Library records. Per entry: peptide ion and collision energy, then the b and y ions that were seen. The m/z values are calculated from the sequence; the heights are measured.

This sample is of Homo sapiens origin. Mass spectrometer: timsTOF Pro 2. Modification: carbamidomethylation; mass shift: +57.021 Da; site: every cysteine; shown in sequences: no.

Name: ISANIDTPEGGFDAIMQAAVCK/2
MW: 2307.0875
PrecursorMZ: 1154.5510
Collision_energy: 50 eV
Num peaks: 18
307.14 100 y2
386.20 43 b4
406.21 68 y3
477.25 47 y4
499.29 43 b5
548.29 56 y5
614.31 43 b6
715.36 97 b7
807.39 16 y7
941.46 42 b9
991.51 64 y9
1106.53 89 y10
1310.62 45 y12
1317.60 53 b13
1367.64 62 y13
1388.63 46 b14
1501.72 52 b15
1593.74 89 y15

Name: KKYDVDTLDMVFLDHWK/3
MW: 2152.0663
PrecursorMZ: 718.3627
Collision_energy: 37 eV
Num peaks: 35
257.20 15 b2
333.19 40 y2
420.26 14 b3
423.22 22 y6^2
425.72 15 b7^2
470.25 20 y3
472.75 17 y7^2
535.29 13 b4
538.27 23 y8^2
539.77 37 b9^2
585.28 30 y4
595.79 5 y9^2
605.29 75 b10^2
634.36 16 b5
654.83 17 b11^2
698.36 64 y5
728.36 11 b12^2
749.38 10 b6
760.37 20 y12^2
809.90 19 y13^2
842.42 19 b14^2
845.43 100 y6
850.43 35 b7
867.41 28 y14^2
944.50 34 y7
948.95 24 y15^2
963.51 11 b8
1003.99 16 b16^2
1012.99 24 y16^2
1075.54 16 y8
1078.54 38 b9
1190.57 9 y9
1209.58 14 b10
1303.65 11 y10
1308.65 15 b11

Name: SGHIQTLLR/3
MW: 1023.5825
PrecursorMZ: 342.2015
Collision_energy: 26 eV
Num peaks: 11
262.13 3 b5^2
282.12 47 b3
288.20 38 y2
395.20 35 b4
401.29 100 y3
440.77 45 y7^2
502.33 20 y4
523.26 31 b5
624.31 17 b6
630.39 22 y5
743.48 36 y6

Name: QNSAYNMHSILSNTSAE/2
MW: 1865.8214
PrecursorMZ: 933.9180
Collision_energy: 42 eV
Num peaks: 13
306.13 62 y3
407.18 100 y4
521.22 79 y5
608.25 98 y6
721.34 51 y7
809.32 77 b7
834.42 57 y8
946.38 61 b8
1058.51 40 y10
1146.50 43 b10
1259.58 39 b11
1303.59 63 y12
1537.70 28 y14

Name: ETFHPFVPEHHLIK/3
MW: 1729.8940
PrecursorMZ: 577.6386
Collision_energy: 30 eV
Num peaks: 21
437.25 79 y7^2
486.78 79 y8^2
510.34 76 y4
515.22 61 b4
560.32 90 y9^2
608.85 92 y10^2
611.29 83 b10^2
612.28 54 b5
647.40 75 y5
677.37 93 y11^2
679.82 99 b11^2
736.36 100 b12^2
759.35 91 b6
776.44 59 y6
792.90 81 b13^2
801.43 10 y13^2
858.41 49 b7
873.49 60 y7
972.56 44 y8
1119.63 80 y9
1221.57 41 b10

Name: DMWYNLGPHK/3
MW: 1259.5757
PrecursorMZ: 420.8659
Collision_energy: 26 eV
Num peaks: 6
381.22 38 y3
438.25 89 y4
507.76 96 y8^2
551.33 71 y5
665.37 68 y6
828.44 100 y7

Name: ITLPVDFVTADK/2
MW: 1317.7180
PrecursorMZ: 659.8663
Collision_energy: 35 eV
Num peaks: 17
215.14 5 b2
262.14 6 y2
328.22 4 b3
333.18 4 y3
425.28 3 b4
434.22 5 y4
524.34 3 b5
533.29 4 y5
639.37 4 b6
680.36 9 y6
786.44 1 b7
795.39 29 y7
885.51 1 b8
894.46 23 y8
991.51 100 y9
1104.59 14 y10
1205.64 8 y11

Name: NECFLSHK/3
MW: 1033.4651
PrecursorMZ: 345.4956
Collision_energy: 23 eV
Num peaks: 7
284.17 81 y2
316.18 89 y5^2
371.20 80 y3
404.12 72 b3
484.29 100 y4
631.36 76 y5
791.39 70 y6